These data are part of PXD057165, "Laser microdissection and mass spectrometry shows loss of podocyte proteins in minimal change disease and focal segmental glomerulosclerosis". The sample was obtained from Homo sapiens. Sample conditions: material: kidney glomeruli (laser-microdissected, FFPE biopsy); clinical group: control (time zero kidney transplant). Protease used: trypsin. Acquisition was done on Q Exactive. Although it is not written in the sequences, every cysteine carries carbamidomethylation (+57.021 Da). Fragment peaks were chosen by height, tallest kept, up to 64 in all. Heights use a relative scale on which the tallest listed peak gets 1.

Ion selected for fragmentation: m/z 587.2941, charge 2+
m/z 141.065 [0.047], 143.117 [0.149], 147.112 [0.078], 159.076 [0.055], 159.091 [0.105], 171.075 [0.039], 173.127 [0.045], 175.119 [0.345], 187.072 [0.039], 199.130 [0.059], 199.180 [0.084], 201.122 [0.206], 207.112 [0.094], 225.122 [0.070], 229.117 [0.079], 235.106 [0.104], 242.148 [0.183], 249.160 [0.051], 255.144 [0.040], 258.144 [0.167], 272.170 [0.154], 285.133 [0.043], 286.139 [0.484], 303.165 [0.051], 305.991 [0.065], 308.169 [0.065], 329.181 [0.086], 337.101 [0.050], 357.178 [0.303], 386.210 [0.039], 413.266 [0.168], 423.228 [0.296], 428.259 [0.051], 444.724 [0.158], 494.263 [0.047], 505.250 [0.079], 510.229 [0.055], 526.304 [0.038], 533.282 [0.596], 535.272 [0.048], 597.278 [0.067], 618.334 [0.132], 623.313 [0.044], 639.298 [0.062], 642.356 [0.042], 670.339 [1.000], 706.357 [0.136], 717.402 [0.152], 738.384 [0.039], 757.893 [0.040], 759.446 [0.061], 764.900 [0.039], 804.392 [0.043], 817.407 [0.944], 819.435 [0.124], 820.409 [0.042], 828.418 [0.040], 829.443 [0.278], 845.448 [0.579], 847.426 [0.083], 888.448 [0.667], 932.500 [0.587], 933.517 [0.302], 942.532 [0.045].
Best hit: ADVAFHFNPR (prob. 0.99)
PTMs: none
Elemental formula: C54H76N16O14
Theoretical neutral mass: 1172.5727 Da
Cleavages seen: 8 of 9
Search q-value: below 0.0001
Protein match: Galectin-8 (LGALS8, O00214)
Residues: 60-69
Protein's organism: Homo sapiens
Residues the ladder does not order: A1-D2
Fragment annotation:
- 159.076: a2+
- 175.119: y1+
- 187.072: b2+
- 255.144: y2-NH3+
- 258.144: a3+
- 272.170: y2+
- 285.133: FH internal
- 286.139: b3+
- 329.181: a4+
- 357.178: b4+
- 386.210: y3+
- 444.724: y7++
- 494.263: y8++
- 533.282: y4+
- 670.339: y5+
- 817.407: y6+
- 888.448: y7+